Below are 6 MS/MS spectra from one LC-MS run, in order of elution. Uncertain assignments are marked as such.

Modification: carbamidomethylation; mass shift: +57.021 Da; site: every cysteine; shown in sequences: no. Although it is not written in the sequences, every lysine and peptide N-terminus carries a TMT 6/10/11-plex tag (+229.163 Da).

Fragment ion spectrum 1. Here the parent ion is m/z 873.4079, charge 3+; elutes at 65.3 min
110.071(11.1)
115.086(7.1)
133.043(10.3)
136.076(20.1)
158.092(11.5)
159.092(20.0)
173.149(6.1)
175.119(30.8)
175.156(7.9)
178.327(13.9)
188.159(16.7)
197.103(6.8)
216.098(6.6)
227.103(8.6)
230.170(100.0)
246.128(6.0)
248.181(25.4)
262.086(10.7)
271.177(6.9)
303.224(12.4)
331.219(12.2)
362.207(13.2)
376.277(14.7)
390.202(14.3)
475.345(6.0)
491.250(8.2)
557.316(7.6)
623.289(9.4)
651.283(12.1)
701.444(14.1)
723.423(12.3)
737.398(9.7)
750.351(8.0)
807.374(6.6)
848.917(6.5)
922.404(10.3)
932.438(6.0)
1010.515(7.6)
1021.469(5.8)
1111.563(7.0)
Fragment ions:
- 175.119: y1+
- 737.398: y6+
- 1010.515: y8+
- 1111.563: y9+
- 848.917: y14++
- 390.202: b1+
- 491.250: b2+
- 651.283: b3+
- 750.351: b4+
- 807.374: b5+
- 922.404: b6+
- 158.092: y1-NH3+
- 271.177: y2-NH3+
- 362.207: a1+
- 623.289: a3+
- 133.043: immonium C(cam)
- 136.076: immonium Y
- 159.092: immonium W
- 230.170: intact tag
Assignment: CTCVGN[+0.9840]GRGEWTCIAYSQLR
Est. probability: 99%
Modifications: deamidation on N6
Species: Homo sapiens

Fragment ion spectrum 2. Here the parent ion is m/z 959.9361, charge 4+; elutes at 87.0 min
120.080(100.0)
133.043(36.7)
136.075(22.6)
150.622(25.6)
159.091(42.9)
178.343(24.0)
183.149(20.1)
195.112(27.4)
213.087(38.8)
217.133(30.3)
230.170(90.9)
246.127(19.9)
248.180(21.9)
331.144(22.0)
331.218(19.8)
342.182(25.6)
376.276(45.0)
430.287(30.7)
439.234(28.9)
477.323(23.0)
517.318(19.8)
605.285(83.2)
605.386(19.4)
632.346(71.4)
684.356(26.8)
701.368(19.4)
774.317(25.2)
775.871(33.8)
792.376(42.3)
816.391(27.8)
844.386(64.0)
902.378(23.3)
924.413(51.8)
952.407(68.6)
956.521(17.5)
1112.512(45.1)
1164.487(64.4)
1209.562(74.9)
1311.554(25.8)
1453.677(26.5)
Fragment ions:
- 774.317: y7+
- 902.378: y8+
- 1112.512: y10+
- 1209.562: y11+
- 605.285: y11++
- 1453.677: y13+
- 775.871: y14++
- 331.218: b1+
- 430.287: b2+
- 517.318: b3+
- 632.346: b4+
- 792.376: b5+
- 952.407: b6+
- 1164.487: b8+
- 1311.554: b9+
- 924.413: a6+
- 195.112: internal PP
- 213.087: internal PD
- 331.144: internal CLG
- 342.182: internal PPF
- 439.234: internal PPPF
- 120.080: immonium F
- 133.043: immonium C(cam)
- 159.091: immonium W
- 230.170: intact tag
Assignment: TVSDCCPDFWDFCLGVPPPFPPIQGCMHGGR via the M+1 peak
Est. probability: 90%
Modifications: only the fixed ones
Species: Homo sapiens

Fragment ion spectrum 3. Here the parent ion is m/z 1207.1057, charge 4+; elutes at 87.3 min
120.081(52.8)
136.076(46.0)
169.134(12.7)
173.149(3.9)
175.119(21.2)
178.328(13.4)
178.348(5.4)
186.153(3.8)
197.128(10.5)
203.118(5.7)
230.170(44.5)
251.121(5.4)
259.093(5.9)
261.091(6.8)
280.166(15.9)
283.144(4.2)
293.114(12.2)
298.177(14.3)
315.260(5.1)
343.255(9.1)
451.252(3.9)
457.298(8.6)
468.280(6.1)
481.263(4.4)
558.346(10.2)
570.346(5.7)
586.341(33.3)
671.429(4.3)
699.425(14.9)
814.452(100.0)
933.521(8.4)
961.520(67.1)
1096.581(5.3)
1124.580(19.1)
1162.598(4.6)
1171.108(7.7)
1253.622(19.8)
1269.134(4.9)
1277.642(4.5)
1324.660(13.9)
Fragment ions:
- 175.119: y1+
- 468.280: y3+
- 1171.108: y17++
- 343.255: b1+
- 457.298: b2+
- 586.341: b3+
- 699.425: b4+
- 814.452: b5+
- 961.520: b6+
- 1124.580: b7+
- 1253.622: b8+
- 1324.660: b9+
- 451.252: y3-NH3+
- 1162.598: y17-NH3++
- 315.260: a1+
- 558.346: a3+
- 671.429: a4+
- 933.521: a6+
- 1096.581: a7+
- 169.134: internal PV-CO
- 197.128: internal PV
- 259.093: internal EE
- 261.091: internal ME
- 280.166: internal PVT-H2O
- 293.114: internal YE
- 298.177: internal PVT
- 570.346: internal PDK
- 120.081: immonium F
- 136.076: immonium Y
- 230.170: intact tag
Assignment: LNEIDFYEAFMEEPVTIPDKPNSEEEIVNFVEEHRR via the M+2 peak
Est. probability: 85%
Also possible: something unlisted 15%
Modifications: only the fixed ones
Species: Homo sapiens

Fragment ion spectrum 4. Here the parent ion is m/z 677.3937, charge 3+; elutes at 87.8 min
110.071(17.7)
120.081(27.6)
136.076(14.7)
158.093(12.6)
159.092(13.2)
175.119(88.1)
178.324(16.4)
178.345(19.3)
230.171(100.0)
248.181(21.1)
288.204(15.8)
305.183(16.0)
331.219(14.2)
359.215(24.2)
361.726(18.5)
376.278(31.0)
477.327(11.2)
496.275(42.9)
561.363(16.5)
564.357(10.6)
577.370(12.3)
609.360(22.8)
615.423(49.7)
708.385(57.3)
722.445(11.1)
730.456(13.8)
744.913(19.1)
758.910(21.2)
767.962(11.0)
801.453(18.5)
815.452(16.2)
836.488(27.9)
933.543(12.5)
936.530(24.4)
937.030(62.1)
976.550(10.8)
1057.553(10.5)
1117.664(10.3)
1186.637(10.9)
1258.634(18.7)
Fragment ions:
- 175.119: y1+
- 288.204: y2+
- 615.423: y5+
- 767.962: y14++
- 836.488: y15++
- 359.215: b1+
- 496.275: b2+
- 609.360: b3+
- 305.183: b3++
- 722.445: b4+
- 361.726: b4++
- 708.385: b11++
- 758.910: b12++
- 815.452: b13++
- 158.093: y1-NH3+
- 976.550: y9-NH3+
- 331.219: a1+
- 110.071: immonium H
- 230.171: intact tag
Assignment: EHLLMALAGIDTLLIR with a sodium ion in place of a proton (+21.982 Da) (unlocalised)
Est. probability: 90%
Species: Homo sapiens

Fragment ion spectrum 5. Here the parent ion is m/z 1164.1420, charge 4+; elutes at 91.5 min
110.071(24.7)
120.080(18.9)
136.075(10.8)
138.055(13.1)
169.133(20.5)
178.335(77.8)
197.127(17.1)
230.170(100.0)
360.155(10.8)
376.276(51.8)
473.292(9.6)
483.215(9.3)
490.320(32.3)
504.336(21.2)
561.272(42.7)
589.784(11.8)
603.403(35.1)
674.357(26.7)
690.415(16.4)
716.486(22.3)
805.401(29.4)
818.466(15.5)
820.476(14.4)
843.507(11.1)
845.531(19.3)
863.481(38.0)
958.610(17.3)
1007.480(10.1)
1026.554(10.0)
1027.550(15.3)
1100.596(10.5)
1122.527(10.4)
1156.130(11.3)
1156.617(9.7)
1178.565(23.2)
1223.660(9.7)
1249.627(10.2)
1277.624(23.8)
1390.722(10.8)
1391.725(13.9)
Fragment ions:
- 376.276: y1+
- 490.320: y2+
- 603.403: y3+
- 716.486: y4+
- 845.531: y5+
- 958.610: y6+
- 561.272: b3+
- 674.357: b4+
- 805.401: b5+
- 1178.565: b9+
- 1277.624: b10+
- 1390.722: b11+
- 1156.130: b17++
- 473.292: y2-NH3+
- 1249.627: a10+
- 169.133: internal PV-CO
- 197.127: internal PV
- 110.071: immonium H
- 136.075: immonium Y
- 230.170: intact tag
- 1391.725: b11+ isotope
Assignment: ESDIMTTNGVIHVVDKLLYPADTPVGNDQLLEILNK via the M+1 peak
Est. probability: 70%
Also possible: ESDIMTTNGVIHVVDKLLYPADTPVGN[+0.9840]DQLLEILNK 15%; something unlisted 15%
Deamidation and a 13C precursor both add about 1 Da.
Species: Homo sapiens

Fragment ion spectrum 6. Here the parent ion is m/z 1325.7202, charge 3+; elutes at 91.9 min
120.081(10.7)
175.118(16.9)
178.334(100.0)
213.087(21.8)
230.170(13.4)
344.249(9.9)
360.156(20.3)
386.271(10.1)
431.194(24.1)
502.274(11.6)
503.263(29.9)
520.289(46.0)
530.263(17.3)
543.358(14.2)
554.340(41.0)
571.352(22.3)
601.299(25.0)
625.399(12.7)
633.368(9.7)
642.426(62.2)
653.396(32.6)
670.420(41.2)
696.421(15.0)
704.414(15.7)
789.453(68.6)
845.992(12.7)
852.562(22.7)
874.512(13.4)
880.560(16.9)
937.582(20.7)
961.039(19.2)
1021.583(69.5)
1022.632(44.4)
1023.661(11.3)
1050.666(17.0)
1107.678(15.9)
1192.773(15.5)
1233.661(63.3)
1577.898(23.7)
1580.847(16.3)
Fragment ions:
- 175.118: y1+
- 520.289: y4+
- 633.368: y5+
- 704.414: y6+
- 874.512: y8+
- 1021.583: y9+
- 1233.661: y11+
- 1580.847: y14+
- 386.271: b1+
- 571.352: b4+
- 670.420: b5+
- 880.560: b7+
- 937.582: b8+
- 1050.666: b9+
- 1107.678: b10+
- 554.340: b10++
- 696.421: b13++
- 1577.898: b15+
- 789.453: b15++
- 845.992: b16++
- 961.039: b18++
- 502.274: y4-H2O+
- 503.263: y4-NH3+
- 653.396: b5-NH3+
- 543.358: a4+
- 642.426: a5+
- 852.562: a7+
- 213.087: internal PD
- 360.156: internal PDF
- 431.194: internal PDFA
- 530.263: internal PDFAV
- 601.299: internal PDFAVA
- 120.081: immonium F
- 230.170: intact tag
Assignment: RGGAVPIGIGIGNADITEMQTISFIPDFAVAIPTFR via the M+1 peak
Est. probability: 98%
Modifications: only the fixed ones
Species: Homo sapiens

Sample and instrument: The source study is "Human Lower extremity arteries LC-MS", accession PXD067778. The specimen is from Homo sapiens. Experimental condition: material: lower extremity artery. Digestion was done with trypsin. Instrument = TripleTOF 5600; fragmentation = HCD.